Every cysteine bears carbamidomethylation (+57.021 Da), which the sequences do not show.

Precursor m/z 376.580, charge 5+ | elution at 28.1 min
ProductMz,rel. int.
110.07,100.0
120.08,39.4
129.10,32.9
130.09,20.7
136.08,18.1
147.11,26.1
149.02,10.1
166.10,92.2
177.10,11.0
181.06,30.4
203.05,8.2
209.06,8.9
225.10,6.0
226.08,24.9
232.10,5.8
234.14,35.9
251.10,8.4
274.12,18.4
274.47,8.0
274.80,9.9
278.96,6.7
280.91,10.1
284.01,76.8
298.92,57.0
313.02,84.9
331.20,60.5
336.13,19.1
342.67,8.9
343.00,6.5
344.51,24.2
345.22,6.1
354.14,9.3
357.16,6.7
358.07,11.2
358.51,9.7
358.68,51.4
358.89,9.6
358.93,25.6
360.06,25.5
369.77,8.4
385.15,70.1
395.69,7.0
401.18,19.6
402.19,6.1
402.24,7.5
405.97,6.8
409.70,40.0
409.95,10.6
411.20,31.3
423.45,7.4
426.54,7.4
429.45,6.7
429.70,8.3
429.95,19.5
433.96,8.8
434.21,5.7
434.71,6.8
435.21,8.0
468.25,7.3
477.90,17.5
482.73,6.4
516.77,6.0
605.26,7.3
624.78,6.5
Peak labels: y1+ +K at 147.11 | y2+ +S at 234.14 | y3+ +P at 331.20 | y3++ at 166.10 | y4+ +H at 468.25 | y6++ +SE at 342.67 | y7++ +H at 411.20 | y7+++ at 274.47 | y9+++ +PL at 344.51 | y12+++ +DRE at 477.90 | y1-H2O+ at 129.10 | y1-NH3+ at 130.09 | y7-H2O++ at 402.19 | b2-H2O+ at 226.08 | int(HSE-H2O) at 336.13 | int(HSE) at 354.14 | int(DRE) at 401.18 | immonium H at 110.07 | immonium F at 120.08
Best hit: ENGFDREPLHSEHPSK
Assignment confidence: secure
Next best: none
Formula: C80H119N25O28 | Calculated monoisotopic mass: 1877.8656 Da | Protein match: Protein CBFA2T1 (RUNX1T1, Q06455) | Organism: Homo sapiens | Observed mass: 1877.864 Da | Order not fixed by the main ion series: E1-F4, D5-E7, P8-L9, S11-E12

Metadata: The sample comes from Homo sapiens. The proteins had been digested by trypsin. Fragment ions were generated by HCD.